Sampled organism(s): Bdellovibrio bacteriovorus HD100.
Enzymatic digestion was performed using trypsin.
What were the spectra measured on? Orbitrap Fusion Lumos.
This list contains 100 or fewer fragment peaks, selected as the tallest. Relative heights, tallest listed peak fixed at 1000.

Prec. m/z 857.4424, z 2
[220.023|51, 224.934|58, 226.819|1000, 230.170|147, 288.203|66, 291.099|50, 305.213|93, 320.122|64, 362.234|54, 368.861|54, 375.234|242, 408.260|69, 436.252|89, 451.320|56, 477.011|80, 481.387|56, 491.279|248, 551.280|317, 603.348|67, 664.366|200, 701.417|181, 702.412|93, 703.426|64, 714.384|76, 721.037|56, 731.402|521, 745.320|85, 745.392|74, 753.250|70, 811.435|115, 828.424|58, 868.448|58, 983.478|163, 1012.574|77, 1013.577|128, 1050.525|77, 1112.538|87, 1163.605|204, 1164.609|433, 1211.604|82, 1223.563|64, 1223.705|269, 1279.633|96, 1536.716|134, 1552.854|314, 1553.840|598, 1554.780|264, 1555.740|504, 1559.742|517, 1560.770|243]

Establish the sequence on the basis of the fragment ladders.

The 2+ precursor ion, m/z 857.4424, has neutral mass 1712.870 Da.

y series, reading in from the C-terminus, initial value water plus a proton (19.018):
y2 288.203: +269.185 = a gap that could be L/I + R
y3 375.234: +87.031 = S
y5 603.348: +228.114 = a gap that could be D + L/I, or E + V
y6 731.402: +128.054 = Q
y 1050.525: +319.123 = a gap, left open
y 1163.605: +113.080 = L/I
Remaining mass between the last y ion and MH+: 550.27 = a gap that could be D + M, after taking off the terminal +304.21

b series read N-terminus first; origin at a proton (1.007):
b1 436.252: +435.245 = M with the terminal +304.21
b2 551.280: +115.028 = D
b3 664.366: +113.086 = L/I
b4 811.435: +147.069 = F
b5 868.448: +57.013 = G
b6 983.478: +115.030 = D

From these steps alone: [TMTpro]-MDLFGDQ[228.114 Da]S[269.185 Da]. I and L are not distinguished.

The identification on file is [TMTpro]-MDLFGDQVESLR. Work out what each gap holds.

228.114 Da is VE, whose residues add up to 228.111.
269.185 Da is LR, whose residues add up to 269.185.
Peptide mass: 1712.873 Da (calculated).

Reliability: 99%
Fragment assignments: {"288.203": "y2", "305.213": "intact tag", "320.122": "FGD internal", "375.234": "y3", "408.260": "a1", "436.252": "b1", "551.280": "b2", "603.348": "y5", "664.366": "b3", "714.384": "y6-17", "731.402": "y6", "811.435": "b4", "828.424": "y7-18", "868.448": "b5", "983.478": "b6", "1050.525": "y9", "1163.605": "y10"}